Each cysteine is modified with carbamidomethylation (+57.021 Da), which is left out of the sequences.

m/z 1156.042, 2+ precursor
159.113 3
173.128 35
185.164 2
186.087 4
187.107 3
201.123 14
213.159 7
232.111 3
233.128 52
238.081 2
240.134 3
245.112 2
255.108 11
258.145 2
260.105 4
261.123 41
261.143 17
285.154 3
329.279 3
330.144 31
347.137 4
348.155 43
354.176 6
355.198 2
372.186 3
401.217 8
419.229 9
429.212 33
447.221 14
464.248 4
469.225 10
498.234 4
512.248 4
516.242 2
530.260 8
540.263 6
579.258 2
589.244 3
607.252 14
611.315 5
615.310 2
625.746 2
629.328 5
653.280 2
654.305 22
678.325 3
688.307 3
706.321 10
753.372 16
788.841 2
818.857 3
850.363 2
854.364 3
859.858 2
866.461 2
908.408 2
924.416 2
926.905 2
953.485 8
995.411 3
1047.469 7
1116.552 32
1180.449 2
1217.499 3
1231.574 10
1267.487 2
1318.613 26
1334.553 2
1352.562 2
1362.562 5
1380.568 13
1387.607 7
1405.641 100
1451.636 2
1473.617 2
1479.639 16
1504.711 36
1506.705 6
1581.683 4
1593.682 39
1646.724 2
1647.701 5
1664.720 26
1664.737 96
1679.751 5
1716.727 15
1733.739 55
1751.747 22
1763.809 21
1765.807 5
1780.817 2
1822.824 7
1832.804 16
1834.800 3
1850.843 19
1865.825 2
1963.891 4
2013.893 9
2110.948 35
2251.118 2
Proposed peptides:
  TVPYSVCVSSDYSIVNASVLE with a sodium ion in place of a proton (+21.982 Da) (unlocalised) [fairly high]
Taxon: Homo sapiens
Precursor neutral mass: 2310.069 Da
Interpreted peaks: 1405.64 [y13]; 1664.74 [y15]; 233.13 [internal PY-CO]; 348.16 [internal PYS]; 261.12 [internal PY]; 1504.71 [y14]; 173.13 [a2]; 2110.95 [y19]; 1116.55 [y10]; 330.14 [internal PYS-H2O]; 1318.61 [y12]; 654.31 [y6]; 1763.81 [y16]; 1850.84 [y17]; 753.37 [y7]; 201.12 [b2]; 447.22 [internal VPYS]; 607.25 [internal PYSVC]; 469.23 [y4]; 1231.57 [y11]; 706.32 [internal PYSVCV]; 2013.89 [y18]; 953.49 [y9]; 530.26 [b5-H2O]; 213.16 [internal IV]; 540.26 [y5]; 629.33 [b6-H2O]; 1647.70 [y15-NH3]; 186.09 [internal NA]; 347.14 [internal SVC]; 260.11 [internal VC]; 240.13 [internal ASV-H2O]; 187.11 [internal SV]; 232.11 [internal VC-CO]; 159.11 [internal SV-CO]; 372.19 [internal VNAS]; 285.15 [internal VNA]; 866.46 [y8]; 185.16 [internal IV-CO]; 258.15 [internal ASV]; 1646.72 [y15-H2O]

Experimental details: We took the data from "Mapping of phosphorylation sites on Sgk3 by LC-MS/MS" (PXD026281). The sample is from Homo sapiens. Recorded for this sample: strain: HEK 293T cells (expression host); material: purified recombinant Sgk3 protein; extract: GluC digest. Digest: Glu-C. The measurements were made on Q Exactive. Where isotope peaks gave a fragment's charge, it was converted to its singly charged m/z.